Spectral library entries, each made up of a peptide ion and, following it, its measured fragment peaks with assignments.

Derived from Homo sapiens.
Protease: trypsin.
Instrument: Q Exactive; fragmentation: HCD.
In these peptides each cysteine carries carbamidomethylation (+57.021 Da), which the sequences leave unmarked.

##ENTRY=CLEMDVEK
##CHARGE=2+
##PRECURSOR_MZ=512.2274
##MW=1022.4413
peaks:
246.127 | 1000 "a2"; 251.138 | 566; 279.133 | 454; 748.403 | 329; 129.102 | 278 "y1-H2O"; 133.043 | 272 "a1"; 233.149 | 267; 136.075 | 264; 201.123 | 228; 110.071 | 208
147.112 | 201 "y1"; 747.395 | 196; 495.297 | 194; 175.119 | 190; 397.231 | 177; 274.121 | 177 "b2"; 750.325 | 174 "y6"; 215.139 | 162; 229.099 | 150; 120.081 | 149
560.278 | 149; 130.086 | 147 "y1-NH3"; 183.113 | 134; 152.070 | 117; 462.266 | 117; 159.077 | 103; 155.117 | 96; 248.122 | 96; 621.288 | 92 "y5"; 633.372 | 91
276.155 | 88 "y2"; 246.154 | 87; 253.093 | 86; 258.144 | 85 "y2-H2O"; 363.199 | 81; 183.149 | 79; 632.365 | 79; 389.145 | 71; 185.165 | 70; 187.108 | 69
158.092 | 68; 129.066 | 66; 102.055 | 63 "imm. E"; 561.336 | 62; 161.038 | 62; 455.753 | 61; 793.443 | 60; 101.071 | 59; 375.221 | 57 "y3"; 212.102 | 57
126.091 | 57; 133.060 | 56; 490.249 | 54 "y4"; 732.328 | 50 "y6-H2O"; 143.118 | 49; 187.071 | 48; 130.065 | 47; 246.180 | 47; 141.066 | 46; 358.103 | 46
143.081 | 46; 128.058 | 45; 171.112 | 43; 156.076 | 42
Assignment confidence: 99%